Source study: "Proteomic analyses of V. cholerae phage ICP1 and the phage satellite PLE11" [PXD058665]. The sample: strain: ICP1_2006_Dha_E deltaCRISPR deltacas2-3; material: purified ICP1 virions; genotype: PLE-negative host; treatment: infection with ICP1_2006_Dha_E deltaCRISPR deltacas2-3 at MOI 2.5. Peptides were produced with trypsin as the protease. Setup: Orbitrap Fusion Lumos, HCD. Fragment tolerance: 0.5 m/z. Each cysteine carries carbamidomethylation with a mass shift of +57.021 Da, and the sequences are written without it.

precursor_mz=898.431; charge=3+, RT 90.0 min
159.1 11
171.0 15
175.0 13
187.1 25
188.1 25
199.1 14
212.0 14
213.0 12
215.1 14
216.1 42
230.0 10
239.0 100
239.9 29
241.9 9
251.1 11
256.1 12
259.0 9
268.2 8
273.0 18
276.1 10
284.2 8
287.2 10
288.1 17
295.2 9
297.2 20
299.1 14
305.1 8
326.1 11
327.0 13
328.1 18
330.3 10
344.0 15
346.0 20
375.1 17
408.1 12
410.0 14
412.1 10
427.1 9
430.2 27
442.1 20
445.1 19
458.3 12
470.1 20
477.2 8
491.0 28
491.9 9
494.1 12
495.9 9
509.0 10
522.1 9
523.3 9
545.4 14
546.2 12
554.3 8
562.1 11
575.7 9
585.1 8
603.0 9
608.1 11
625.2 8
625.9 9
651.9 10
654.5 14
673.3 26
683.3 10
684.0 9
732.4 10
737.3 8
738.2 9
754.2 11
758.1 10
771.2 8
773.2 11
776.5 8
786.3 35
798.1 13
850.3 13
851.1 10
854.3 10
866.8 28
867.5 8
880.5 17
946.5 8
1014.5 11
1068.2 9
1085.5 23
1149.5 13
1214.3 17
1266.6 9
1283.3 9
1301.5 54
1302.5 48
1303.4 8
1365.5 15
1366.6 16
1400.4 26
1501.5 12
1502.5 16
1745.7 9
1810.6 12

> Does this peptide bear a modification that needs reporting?
Yes. To report: oxidation on M21.

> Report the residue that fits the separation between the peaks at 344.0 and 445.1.
A difference of 101.1 is observed; it matches threonine (T), residue mass 101.0.

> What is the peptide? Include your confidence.
NTGATLYYDETVSEADIIKDM(+15.99)ATR [99%]

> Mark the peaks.
| m/z | ion |
|---|---|
| 175.0 | y1 |
| 216.1 | b2 |
| 256.1 | b3-NH3 |
| 259.0 | y2-NH3 |
| 273.0 | b3 |
| 276.1 | y2 |
| 305.1 | y5++ |
| 326.1 | b4-H2O |
| 327.0 | b4-NH3 |
| 344.0 | b4 |
| 427.1 | b5-H2O |
| 445.1 | b5 |
| 477.2 | y4-NH3 |
| 494.1 | y4 |
| 683.3 | y12++ |
| 737.3 | y6 |
| 850.3 | y7 |
| 946.5 | y8-NH3 |
| 1149.5 | y10 |
| 1365.5 | y12 |
| 1366.6 | y12 13C |